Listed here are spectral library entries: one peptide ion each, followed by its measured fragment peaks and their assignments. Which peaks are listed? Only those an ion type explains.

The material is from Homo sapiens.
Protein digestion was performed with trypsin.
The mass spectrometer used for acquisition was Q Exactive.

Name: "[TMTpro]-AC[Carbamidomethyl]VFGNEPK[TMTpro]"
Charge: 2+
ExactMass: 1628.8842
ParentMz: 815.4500
peak_list:
  305.21: 33  # intact tag
  376.25: 47  # b1
  536.28: 47  # b2
  548.37: 100  # y2
  635.35: 31  # b3
  782.41: 38  # b4
  995.55: 85  # y6
  1082.53: 82  # b7
Probability correct: 99%

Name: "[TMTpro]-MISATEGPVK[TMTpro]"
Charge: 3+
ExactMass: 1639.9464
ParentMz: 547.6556
peak_list:
  436.25: 16  # b1
  451.32: 100  # y1
  550.39: 15  # y2
  618.36: 8  # b3-18
  636.37: 20  # b3
  647.44: 46  # y3
  679.41: 6  # a4
  689.39: 6  # b4-18
  704.46: 18  # y4
  707.41: 32  # b4
  790.45: 15  # b5-18
  808.45: 9  # b5
  937.50: 22  # b6
  994.52: 28  # b7
Probability correct: 99%

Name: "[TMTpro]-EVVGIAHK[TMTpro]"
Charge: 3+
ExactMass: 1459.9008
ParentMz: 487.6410
peak_list:
  294.70: 6  # y2^2
  305.22: 16  # intact tag
  406.26: 2  # a1
  434.26: 22  # b1
  451.31: 100  # y1
  505.33: 3  # a2
  515.32: 2  # b2-18
  533.32: 29  # b2
  570.37: 3  # y2-18
  588.38: 43  # y2
  632.39: 14  # b3
  659.41: 22  # y3
  689.41: 88  # b4
  755.48: 6  # y4-17
  774.50: 8  # a5
  802.50: 36  # b5
  829.52: 7  # y5
  873.54: 42  # b6
Probability correct: 99%